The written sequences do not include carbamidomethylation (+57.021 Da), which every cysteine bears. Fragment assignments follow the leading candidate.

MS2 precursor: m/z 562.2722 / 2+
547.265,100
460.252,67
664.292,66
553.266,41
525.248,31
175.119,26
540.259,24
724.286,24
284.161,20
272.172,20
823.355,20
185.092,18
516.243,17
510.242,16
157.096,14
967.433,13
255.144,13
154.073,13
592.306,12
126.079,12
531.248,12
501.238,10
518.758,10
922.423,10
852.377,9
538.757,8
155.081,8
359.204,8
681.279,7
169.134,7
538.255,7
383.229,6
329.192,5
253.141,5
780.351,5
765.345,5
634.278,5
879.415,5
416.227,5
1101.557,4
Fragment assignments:
- 157.096: a(2)
- 175.119: y(1)
- 185.092: b(2)
- 255.144: y(2)-NH3
- 272.172: y(2)
- 284.161: b(3)
- 359.204: y(3)
- 383.229: b(4)
- 460.252: y(4)
- 510.242: y(10)-NH3 2+
- 518.758: y(10) 2+
- 553.266: prec-H2O 2+
- 664.292: b(7)
- 724.286: y(7)-NH3
- 765.345: b(8)
- 823.355: y(8)-NH3
- 852.377: b(9)
- 922.423: y(9)-NH3
Top hit: SPVVSGDTSPR, carrying a sodium ion in place of a proton (+21.982 Da) at an undetermined site
Match confidence: 90%
Measured neutral mass: 1122.530 Da

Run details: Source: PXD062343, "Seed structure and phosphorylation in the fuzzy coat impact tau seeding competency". Material from Homo sapiens was analysed. In vitro kinase reaction (2.5 h, 30 °C); SDS-PAGE band excised, reduced, alkylated, in-gel trypsin digest; nano C18 LC (30 min gradient) on Orbitrap Exploris 480, DDA with HCD; phosphosite search with Proteome Discoverer. Sample details: treatment: GSK3 beta kinase. The digesting enzyme was trypsin. These are HCD spectra acquired on Orbitrap Exploris 480.